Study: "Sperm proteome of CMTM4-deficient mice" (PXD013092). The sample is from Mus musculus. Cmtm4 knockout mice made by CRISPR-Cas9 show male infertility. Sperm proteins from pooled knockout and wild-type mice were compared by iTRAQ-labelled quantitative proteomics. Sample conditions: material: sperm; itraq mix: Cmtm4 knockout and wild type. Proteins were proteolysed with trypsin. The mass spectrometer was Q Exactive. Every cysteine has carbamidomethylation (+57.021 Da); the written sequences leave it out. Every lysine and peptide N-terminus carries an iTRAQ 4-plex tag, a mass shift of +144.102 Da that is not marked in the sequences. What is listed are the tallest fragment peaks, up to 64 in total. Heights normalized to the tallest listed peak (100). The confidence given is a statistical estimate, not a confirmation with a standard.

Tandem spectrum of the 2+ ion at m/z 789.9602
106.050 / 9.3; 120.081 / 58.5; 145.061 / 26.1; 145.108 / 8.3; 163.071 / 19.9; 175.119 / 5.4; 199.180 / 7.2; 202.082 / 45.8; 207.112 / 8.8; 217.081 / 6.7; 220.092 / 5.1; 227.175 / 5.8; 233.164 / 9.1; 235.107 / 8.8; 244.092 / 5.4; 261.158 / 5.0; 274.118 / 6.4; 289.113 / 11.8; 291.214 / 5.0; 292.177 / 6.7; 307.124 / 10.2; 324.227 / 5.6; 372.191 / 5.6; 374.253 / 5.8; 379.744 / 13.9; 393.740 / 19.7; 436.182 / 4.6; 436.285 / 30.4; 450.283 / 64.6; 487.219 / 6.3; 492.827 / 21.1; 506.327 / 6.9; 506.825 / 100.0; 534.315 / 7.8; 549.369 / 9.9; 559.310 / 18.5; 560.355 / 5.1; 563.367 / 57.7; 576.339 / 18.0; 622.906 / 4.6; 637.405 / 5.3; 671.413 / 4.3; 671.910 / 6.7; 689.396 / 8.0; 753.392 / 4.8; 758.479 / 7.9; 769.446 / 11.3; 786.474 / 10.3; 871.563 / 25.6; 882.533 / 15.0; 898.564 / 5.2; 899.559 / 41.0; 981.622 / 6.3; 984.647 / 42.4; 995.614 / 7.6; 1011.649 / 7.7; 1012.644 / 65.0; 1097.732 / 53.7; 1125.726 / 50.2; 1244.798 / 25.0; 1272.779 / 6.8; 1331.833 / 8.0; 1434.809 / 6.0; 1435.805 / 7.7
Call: FQRPLLLLFSGGS
How sure: high, 99%
Modified residues: only the fixed ones
Chemical formula: C72[13C]3H119N18[15N]O18
Theoretical neutral mass: 1577.9051 Da
Error: +0.4 ppm
Cleavages seen: 10 of 12
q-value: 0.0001
Organism: Mus musculus
Observed mass: 1577.906 Da
Cleavage: one end was not made by the enzyme
Stretches of unproven order: Q2-R3, P4-L5
Annotated peaks:
m/z 106.050: y1
m/z 120.081: immonium F
m/z 145.061: y2-H2O
m/z 145.108: whole tag
m/z 163.071: y2
m/z 199.180: internal LL-CO
m/z 202.082: y3-H2O
m/z 207.112: internal FS-CO
m/z 220.092: y3
m/z 227.175: internal LL
m/z 233.164: internal LF-CO
m/z 235.107: internal FS
m/z 261.158: internal LF
m/z 289.113: y4-H2O
m/z 292.177: b1
m/z 307.124: y4
m/z 324.227: internal PLL
m/z 436.182: y5-H2O
m/z 450.283: b6(2+)
m/z 506.825: b7(2+)
m/z 559.310: b3-NH3
m/z 563.367: b8(2+)
m/z 576.339: b3
m/z 671.413: b10-H2O(2+)
m/z 671.910: b10-NH3(2+)
m/z 758.479: a5
m/z 769.446: b5-NH3
m/z 786.474: b5
m/z 871.563: a6
m/z 882.533: b6-NH3
m/z 899.559: b6
m/z 984.647: a7
m/z 995.614: b7-NH3
m/z 1012.644: b7
m/z 1097.732: a8
m/z 1125.726: b8